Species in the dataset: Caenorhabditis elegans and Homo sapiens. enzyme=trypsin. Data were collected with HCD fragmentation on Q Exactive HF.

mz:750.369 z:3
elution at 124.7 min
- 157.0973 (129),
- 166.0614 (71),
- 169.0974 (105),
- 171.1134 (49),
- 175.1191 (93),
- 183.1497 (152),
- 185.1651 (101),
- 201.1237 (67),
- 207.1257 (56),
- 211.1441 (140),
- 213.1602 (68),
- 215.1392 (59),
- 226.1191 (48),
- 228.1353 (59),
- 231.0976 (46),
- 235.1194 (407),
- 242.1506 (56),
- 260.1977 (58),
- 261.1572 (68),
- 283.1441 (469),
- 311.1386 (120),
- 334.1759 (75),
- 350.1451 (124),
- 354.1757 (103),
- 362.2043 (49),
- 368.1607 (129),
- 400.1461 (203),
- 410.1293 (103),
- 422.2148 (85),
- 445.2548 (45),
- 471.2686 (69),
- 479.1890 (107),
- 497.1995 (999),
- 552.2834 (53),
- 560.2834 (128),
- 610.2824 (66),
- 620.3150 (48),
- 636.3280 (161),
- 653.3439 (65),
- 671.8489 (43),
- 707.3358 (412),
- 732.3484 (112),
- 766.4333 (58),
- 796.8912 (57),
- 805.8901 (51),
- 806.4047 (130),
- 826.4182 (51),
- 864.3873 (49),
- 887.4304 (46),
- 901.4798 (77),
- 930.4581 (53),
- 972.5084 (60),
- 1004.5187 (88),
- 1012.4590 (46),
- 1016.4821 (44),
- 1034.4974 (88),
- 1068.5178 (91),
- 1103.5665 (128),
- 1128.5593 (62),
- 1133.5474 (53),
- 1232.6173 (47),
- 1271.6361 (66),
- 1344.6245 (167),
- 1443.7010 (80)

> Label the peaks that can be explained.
[(400.1461, "y3 +HDE"), (497.1995, "y4 +P"), (610.2824, "y5 +L"), (707.3358, "y6 +P"), (354.1757, "y6^2"), (806.4047, "y7 +V"), (311.1386, "b2 +YF"), (368.1607, "b3 +G"), (732.3484, "b7"), (930.4581, "b9 +PT"), (1344.6245, "b13"), (1443.7010, "b14 +V"), (479.1890, "y4-18"), (350.1451, "b3-18"), (283.1441, "a2"), (171.1134, "internal-GI"), (183.1497, "internal-PL-28"), (207.1257, "internal-HP-28"), (211.1441, "internal-PL"), (228.1353, "internal-GIG"), (231.0976, "internal-TE"), (235.1194, "internal-HP"), (445.2548, "internal-PLPH"), (560.2834, "internal-PLPHD")]

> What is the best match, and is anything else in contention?
#1 YFGIGGHPTPSTEVVPLPHDE, confident, 99%

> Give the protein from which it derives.
Protein dif-1 (dif-1, Q27257, Caenorhabditis elegans), residues 292 to 312.

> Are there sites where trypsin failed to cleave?
None were missed.